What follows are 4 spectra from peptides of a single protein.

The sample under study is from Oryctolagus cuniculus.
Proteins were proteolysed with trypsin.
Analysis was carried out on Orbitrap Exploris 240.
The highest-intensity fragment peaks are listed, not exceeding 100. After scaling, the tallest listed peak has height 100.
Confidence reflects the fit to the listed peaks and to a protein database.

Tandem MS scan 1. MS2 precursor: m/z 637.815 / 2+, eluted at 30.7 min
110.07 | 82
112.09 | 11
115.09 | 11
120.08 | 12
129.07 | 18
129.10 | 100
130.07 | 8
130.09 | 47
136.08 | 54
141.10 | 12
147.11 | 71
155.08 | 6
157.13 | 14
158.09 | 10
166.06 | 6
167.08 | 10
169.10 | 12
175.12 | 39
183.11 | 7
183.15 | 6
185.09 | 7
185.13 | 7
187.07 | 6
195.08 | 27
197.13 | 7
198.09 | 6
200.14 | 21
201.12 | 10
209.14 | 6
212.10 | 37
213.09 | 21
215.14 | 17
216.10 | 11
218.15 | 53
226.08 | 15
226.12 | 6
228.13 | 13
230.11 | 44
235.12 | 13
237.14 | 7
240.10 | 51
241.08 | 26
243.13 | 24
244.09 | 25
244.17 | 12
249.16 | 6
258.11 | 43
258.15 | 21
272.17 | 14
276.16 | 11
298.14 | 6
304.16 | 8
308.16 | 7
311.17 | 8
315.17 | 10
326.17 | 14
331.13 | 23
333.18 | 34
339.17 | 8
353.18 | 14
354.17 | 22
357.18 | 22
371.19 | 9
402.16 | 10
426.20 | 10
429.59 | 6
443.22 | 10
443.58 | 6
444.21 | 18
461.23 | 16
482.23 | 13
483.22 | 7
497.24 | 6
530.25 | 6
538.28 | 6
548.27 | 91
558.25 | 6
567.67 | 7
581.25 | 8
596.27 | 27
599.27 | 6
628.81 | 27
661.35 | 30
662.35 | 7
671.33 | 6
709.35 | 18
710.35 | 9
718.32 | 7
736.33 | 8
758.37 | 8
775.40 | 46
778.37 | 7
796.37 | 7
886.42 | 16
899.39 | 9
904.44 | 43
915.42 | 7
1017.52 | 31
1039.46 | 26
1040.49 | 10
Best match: QEIENISQDAK (secure, 99%)
Peaks accounted for: y(1)-H2O at 129.10; y(5) at 548.27; y(1) at 147.11; y(2) at 218.15; b(2)-H2O at 240.10; y(1)-NH3 at 130.09; y(7) at 775.40; a(2) at 230.11; b(2) at 258.11; y(8) at 904.44; y(3) at 333.18; y(9) at 1017.52; y(6) at 661.35; b(5)-H2O at 596.27; precursor-H2O^2 at 628.81; b(2)-NH3 at 241.08; b(9)-H2O at 1039.46; internal-EN at 244.09; internal-EI at 243.13; internal-SQD at 331.13; internal-IEN at 357.18; b(3)-NH3 at 354.17; y(2)-H2O at 200.14; y(4)-NH3 at 444.21; b(6)-H2O at 709.35; internal-EI-CO at 215.14; y(4) at 461.23; y(8)-H2O at 886.42; internal-EN-H2O at 226.08; b(3)-H2O at 353.18; b(4)-H2O at 482.23; internal-NI at 228.13; internal-SQ at 216.10; internal-SQDA at 402.16; y(4)-H2O at 443.22; y(3)-H2O at 315.17; y(2)-NH3 at 201.12; b(3) at 371.19; y(7)-NH3 at 758.37; internal-IEN-H2O at 339.17; internal-SQ-H2O at 198.09; internal-DA at 187.07

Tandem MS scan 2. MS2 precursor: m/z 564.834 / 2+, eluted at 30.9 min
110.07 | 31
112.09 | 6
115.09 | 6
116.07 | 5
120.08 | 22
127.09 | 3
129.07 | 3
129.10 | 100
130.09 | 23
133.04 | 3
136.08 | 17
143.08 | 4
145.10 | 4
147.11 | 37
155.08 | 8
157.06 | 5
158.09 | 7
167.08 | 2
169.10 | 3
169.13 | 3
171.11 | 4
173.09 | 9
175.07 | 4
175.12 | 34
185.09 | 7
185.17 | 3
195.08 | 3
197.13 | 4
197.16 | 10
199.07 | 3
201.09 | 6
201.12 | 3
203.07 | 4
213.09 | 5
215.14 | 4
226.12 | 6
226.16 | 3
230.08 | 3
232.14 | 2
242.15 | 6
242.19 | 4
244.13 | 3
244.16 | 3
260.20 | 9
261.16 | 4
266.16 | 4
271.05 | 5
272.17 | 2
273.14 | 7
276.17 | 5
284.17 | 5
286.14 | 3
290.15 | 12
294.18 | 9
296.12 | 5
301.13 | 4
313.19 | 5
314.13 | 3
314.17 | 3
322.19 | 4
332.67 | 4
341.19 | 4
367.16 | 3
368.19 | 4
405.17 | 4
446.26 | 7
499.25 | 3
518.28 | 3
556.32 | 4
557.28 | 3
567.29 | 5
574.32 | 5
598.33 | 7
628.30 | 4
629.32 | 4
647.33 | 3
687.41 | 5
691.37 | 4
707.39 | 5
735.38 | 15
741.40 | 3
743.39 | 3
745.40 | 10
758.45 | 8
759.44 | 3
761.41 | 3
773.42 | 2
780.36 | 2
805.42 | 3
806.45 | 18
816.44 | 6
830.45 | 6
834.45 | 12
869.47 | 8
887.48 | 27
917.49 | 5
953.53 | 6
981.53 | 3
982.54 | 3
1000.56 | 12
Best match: KIEALQGEIK (secure, 99%)
Peaks accounted for: y(1)-H2O at 129.10; y(1) at 147.11; y(8) at 887.48; y(1)-NH3 at 130.09; y(9) at 1000.56; y(2) at 260.20; b(8) at 869.47; y(7) at 758.45; y(4) at 446.26; internal-ALQ at 313.19; y(6) at 687.41; y(5) at 574.32; b(2) at 242.19; precursor-NH3^2 at 556.32; y(5)-NH3 at 557.28; b(9) at 982.54; internal-IEA at 314.17
Likely interfering peptide: DPTAFGSGIHK/2 at m/z 565.29, with b(2) at 213.09; y(2) at 284.17; y(6) at 598.33; y(7) at 745.40; y(8) at 816.44; y(9) at 917.49

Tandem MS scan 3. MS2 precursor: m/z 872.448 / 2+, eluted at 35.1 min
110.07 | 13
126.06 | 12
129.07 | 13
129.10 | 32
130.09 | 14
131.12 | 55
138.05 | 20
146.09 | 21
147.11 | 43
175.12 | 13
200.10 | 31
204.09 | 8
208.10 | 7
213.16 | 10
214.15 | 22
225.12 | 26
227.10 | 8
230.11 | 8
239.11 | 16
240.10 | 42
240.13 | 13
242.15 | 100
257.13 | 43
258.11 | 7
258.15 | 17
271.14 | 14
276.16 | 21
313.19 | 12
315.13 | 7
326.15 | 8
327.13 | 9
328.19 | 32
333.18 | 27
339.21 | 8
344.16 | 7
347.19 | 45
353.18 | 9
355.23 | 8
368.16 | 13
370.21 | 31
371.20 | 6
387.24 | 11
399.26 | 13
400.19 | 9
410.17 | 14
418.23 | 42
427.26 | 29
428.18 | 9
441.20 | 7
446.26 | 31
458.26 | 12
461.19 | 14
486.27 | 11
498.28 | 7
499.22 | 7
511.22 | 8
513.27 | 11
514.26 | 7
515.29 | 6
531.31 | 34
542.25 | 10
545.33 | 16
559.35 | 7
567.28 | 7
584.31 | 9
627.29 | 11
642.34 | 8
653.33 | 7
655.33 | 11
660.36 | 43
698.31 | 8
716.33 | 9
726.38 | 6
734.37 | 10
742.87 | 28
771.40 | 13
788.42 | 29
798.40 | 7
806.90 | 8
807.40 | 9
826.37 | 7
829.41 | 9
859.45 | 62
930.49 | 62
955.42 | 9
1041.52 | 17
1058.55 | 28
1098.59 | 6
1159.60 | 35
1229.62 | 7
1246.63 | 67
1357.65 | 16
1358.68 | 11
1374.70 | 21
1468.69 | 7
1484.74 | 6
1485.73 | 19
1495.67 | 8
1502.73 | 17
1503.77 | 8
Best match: LQQQSTQAAQELAAEK (secure, 99%)
Peaks accounted for: b(2) at 242.15; y(12) at 1246.63; y(8) at 859.45; y(9) at 930.49; y(3) at 347.19; y(1) at 147.11; internal-QQ at 257.13; y(6) at 660.36; y(4) at 418.23; internal-QE-H2O at 240.10; y(11) at 1159.60; y(5) at 531.31; y(1)-H2O at 129.10; b(3) at 370.21; internal-QA at 200.10; y(7) at 788.42; y(10) at 1058.55; y(14)-H2O^2 at 742.87; b(2)-NH3 at 225.12; a(2) at 214.15; y(2) at 276.16; y(14)-NH3 at 1485.73; y(2)-H2O at 258.15; y(10)-NH3 at 1041.52; y(13)-NH3 at 1357.65; y(1)-NH3 at 130.09; internal-QAA at 271.14; y(15)-H2O^2 M+1 at 807.40; b(3)-NH3 at 353.18; y(15)-H2O^2 at 806.90; internal-TQ at 230.11; internal-QQS-H2O at 326.15; internal-QE at 258.11; internal-QQS at 344.16; y(14)-H2O at 1484.74

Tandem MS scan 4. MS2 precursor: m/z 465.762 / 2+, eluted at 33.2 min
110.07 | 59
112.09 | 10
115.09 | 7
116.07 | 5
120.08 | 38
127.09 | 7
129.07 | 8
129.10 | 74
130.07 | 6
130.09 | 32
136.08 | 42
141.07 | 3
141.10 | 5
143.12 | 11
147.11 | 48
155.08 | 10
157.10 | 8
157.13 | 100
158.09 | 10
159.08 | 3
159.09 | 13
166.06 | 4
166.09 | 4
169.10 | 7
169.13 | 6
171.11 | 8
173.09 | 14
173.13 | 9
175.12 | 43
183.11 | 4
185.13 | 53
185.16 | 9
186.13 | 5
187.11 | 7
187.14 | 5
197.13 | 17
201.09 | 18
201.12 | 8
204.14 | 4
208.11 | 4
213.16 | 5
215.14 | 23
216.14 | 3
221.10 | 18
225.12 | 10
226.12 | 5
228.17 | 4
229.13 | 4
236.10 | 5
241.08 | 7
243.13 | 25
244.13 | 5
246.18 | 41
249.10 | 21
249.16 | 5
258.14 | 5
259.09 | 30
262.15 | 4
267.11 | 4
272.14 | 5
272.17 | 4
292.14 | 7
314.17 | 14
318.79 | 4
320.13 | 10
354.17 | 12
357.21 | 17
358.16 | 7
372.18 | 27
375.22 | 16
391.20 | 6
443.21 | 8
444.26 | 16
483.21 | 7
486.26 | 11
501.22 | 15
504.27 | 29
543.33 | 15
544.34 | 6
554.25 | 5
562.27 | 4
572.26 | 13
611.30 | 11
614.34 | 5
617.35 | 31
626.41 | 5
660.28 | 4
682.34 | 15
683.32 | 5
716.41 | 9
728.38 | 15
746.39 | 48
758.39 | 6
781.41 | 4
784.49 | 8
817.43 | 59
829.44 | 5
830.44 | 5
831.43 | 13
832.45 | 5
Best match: LAEIEEVK (secure, 99%)
Peaks accounted for: a(2) at 157.13; y(1)-H2O at 129.10; y(7) at 817.43; b(2) at 185.13; y(1) at 147.11; y(6) at 746.39; y(2) at 246.18; y(1)-NH3 at 130.09; y(5) at 617.35; y(4) at 504.27; internal-EIE at 372.18; y(3)-H2O at 357.21; y(3) at 375.22; internal-EIEE at 501.22; y(6)-H2O at 728.38; b(3) at 314.17; internal-EIE-H2O at 354.17; y(4)-H2O at 486.26; internal-EEV at 358.16; y(2)-H2O at 228.17

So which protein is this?
Early endosome antigen 1 (EEA1, G1SWY6).

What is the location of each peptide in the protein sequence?
QEIENISQDAK (726-736), KIEALQGEIK (886-895), LQQQSTQAAQELAAEK (908-923), LAEIEEVK (1038-1045).

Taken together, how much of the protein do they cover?
The peptides cover 45 of the 1323 residues, i.e. 3%.